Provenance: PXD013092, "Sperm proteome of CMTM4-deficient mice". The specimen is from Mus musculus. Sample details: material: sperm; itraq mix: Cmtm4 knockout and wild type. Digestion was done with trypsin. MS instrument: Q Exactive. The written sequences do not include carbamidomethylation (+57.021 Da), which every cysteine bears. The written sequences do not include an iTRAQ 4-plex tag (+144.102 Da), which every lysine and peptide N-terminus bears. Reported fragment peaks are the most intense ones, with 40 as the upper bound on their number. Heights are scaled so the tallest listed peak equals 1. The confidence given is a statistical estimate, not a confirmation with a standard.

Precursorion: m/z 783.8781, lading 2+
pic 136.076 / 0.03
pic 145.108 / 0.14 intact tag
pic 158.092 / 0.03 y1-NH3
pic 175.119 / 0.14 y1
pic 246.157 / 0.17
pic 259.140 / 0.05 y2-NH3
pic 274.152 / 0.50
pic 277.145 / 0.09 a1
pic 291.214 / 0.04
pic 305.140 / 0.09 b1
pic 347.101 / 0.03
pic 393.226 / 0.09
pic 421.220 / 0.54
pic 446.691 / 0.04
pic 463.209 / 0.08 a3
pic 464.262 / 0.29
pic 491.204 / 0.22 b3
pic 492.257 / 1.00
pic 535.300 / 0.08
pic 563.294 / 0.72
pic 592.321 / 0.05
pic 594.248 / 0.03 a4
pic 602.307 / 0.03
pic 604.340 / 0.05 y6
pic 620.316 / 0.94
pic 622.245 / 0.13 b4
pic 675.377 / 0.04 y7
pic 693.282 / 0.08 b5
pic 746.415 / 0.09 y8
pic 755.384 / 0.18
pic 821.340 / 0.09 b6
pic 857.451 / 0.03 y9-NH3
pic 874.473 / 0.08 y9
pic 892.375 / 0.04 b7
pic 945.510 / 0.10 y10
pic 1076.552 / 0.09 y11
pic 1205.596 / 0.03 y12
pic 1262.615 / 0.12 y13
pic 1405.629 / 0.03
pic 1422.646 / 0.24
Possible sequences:
* CGEMAQAASAAVTR, 99%
Chemical formula: C59[13C]3H107N20[15N]O22S2
Monoisotopic mass: 1565.7412 Da
Cleavages seen: 9 of 13
From protein: Valine--tRNA ligase (Vars1, Q9Z1Q9)
Position in protein: 681-694
Organism: Mus musculus
Precursor neutral mass: 1565.742 Da
Residues whose order the peaks leave open: S9-T13